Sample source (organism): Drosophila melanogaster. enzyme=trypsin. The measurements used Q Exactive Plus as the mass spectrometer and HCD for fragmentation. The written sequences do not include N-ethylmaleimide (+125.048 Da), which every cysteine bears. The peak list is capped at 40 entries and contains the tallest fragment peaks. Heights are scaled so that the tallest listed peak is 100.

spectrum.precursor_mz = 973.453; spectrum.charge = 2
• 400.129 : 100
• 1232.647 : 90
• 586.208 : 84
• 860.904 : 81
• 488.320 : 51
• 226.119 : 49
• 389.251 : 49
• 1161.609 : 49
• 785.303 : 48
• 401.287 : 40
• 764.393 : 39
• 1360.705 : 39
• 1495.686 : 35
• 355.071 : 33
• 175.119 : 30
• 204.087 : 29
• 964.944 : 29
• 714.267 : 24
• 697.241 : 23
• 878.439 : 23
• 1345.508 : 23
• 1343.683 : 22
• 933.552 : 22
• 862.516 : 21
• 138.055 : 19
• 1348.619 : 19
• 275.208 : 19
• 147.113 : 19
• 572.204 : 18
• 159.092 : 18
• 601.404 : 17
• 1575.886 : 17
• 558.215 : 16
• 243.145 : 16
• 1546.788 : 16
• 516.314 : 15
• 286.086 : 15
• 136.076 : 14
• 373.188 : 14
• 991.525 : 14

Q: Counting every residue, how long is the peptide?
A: Number of residues: 15.

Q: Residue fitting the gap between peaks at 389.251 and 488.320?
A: The step is 99.069; valine (V) has residue mass 99.068 and matches it.

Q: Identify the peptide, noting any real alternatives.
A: CGNWQACANFIVNKK
Probability: 0.99

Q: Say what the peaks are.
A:
y1 147.113
y2 275.208
y3 389.251
y4 488.320
y5 601.404
y7 862.516
y8 933.552
y9 1161.609
y10 1232.647
y11 1360.705
y12 1546.788
b2 286.086
b3 400.129
b4 586.208
b5 714.267
b6 785.303
b10 1345.508
y11-NH3 1343.683
b5-NH3 697.241
a4 558.215
precursor-NH3^2 964.944
int NK 243.145
Imm-W 159.092